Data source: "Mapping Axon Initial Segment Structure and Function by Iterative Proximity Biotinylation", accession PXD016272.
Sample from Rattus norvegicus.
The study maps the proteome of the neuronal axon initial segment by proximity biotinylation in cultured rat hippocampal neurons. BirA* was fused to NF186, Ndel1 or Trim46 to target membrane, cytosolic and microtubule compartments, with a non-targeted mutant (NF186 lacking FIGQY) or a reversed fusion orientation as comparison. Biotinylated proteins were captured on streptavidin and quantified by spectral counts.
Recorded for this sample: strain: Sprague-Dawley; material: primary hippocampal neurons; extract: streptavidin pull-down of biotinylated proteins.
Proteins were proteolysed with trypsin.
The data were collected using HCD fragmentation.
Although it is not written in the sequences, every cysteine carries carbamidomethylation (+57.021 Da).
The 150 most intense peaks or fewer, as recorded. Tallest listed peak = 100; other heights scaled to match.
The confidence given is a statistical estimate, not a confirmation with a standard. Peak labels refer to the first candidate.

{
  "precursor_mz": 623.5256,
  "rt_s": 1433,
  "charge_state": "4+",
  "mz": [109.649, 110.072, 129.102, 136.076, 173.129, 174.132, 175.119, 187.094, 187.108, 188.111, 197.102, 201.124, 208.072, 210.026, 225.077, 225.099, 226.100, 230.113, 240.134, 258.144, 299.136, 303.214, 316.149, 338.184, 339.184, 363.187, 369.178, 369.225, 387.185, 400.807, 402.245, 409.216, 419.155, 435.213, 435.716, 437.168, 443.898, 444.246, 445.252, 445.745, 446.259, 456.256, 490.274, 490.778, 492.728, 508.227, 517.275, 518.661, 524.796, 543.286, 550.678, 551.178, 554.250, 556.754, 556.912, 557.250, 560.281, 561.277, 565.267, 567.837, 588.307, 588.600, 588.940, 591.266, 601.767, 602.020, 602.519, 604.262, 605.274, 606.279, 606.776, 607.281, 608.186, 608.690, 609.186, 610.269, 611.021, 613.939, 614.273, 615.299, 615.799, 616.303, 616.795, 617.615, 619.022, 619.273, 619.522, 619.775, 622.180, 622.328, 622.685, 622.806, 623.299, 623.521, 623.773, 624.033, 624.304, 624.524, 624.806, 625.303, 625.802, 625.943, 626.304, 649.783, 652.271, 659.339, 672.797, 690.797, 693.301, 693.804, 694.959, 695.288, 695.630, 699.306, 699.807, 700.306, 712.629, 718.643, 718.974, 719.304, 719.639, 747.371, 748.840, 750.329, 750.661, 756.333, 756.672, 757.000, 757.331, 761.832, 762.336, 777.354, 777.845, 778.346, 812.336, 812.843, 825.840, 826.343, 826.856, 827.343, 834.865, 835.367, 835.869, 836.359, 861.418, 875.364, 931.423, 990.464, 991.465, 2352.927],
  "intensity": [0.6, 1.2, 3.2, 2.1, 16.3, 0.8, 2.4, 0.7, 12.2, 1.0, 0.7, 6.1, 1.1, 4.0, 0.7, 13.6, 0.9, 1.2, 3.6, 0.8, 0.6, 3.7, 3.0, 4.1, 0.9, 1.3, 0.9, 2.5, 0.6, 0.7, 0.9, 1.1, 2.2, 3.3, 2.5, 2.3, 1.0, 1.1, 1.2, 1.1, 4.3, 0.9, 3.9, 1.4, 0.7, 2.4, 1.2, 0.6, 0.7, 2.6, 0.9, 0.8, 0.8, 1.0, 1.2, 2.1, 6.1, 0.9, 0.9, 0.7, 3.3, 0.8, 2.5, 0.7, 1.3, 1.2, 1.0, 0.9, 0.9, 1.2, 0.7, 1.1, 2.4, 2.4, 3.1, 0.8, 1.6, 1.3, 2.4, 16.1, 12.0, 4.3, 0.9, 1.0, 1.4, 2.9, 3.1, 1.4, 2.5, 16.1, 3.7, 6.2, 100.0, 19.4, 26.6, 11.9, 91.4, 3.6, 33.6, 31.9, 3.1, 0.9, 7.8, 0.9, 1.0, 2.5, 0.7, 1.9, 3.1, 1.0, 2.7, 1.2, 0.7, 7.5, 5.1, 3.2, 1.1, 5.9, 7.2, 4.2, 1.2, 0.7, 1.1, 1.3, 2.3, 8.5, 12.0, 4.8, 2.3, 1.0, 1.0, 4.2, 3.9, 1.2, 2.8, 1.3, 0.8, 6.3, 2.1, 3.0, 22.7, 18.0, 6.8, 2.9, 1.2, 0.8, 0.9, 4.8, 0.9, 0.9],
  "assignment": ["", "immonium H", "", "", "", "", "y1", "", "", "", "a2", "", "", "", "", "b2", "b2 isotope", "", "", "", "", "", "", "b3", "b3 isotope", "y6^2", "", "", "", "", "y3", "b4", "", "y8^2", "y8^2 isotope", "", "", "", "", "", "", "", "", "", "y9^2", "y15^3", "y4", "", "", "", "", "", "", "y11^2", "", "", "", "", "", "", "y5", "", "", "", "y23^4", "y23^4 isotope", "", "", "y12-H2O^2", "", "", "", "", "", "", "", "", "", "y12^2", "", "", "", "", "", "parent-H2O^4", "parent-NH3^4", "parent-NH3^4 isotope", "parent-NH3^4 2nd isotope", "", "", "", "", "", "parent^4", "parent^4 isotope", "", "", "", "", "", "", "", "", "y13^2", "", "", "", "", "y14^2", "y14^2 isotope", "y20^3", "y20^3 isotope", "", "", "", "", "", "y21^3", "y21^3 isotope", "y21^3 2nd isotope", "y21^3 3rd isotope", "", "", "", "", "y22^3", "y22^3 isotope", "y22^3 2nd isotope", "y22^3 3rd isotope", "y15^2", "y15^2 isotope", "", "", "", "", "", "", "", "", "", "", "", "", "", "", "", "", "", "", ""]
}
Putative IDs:
* SHLAEDSQTHSADGADGSHADLNR: confident
Chemical formula: C98H151N35O42 | Theoretical neutral mass: 2490.0756 Da